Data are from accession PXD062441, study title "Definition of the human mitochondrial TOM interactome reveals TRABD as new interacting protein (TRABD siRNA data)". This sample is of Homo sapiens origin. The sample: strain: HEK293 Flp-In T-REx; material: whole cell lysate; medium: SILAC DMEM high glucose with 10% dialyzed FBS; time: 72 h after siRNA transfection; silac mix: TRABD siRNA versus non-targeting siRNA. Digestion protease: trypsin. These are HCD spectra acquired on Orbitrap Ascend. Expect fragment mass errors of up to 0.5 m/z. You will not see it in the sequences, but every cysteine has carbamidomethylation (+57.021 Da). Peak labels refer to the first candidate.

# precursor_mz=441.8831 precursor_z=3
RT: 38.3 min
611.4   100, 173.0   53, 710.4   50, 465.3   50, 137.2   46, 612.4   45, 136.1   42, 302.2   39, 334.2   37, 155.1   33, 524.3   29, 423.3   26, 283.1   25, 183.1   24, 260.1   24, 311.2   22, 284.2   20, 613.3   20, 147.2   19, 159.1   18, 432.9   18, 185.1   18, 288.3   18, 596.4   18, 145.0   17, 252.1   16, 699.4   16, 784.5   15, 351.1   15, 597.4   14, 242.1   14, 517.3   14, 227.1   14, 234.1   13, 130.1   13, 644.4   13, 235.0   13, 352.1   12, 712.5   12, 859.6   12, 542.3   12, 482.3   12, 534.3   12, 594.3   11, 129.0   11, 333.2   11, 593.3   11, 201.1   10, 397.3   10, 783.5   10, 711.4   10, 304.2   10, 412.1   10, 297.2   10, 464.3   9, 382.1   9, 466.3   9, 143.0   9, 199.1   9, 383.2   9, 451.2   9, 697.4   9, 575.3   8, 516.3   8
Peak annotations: {"155.1": "y1 +K(+8.01)", "302.2": "y2 +F", "699.4": "y5 +SFY", "252.1": "b2 +DK(+8.01)", "351.1": "b3 +V", "137.2": "y1-H2O", "594.3": "y4-H2O", "234.1": "b2-H2O", "333.2": "b3-H2O", "334.2": "b3-NH3", "465.3": "y3 or b4", "136.1": "Y immonium"}
Interpretation: DK(+8.01)VNCSFYFK(+8.01)
Probability: 0.99
Close rivals: none close
Modifications: a heavy SILAC label on K2 and a heavy SILAC label on K10
Formula: C48[13C]12H86N10[15N]4O17S
Calculated monoisotopic mass: 1322.6300 Da
Precursor mass error: -1.9 ppm
Matched intensity: 26%
Backbone bonds with an ion: 5 of 9
Order not shown by the fragments: D1-K2, N4-C5, S6-Y8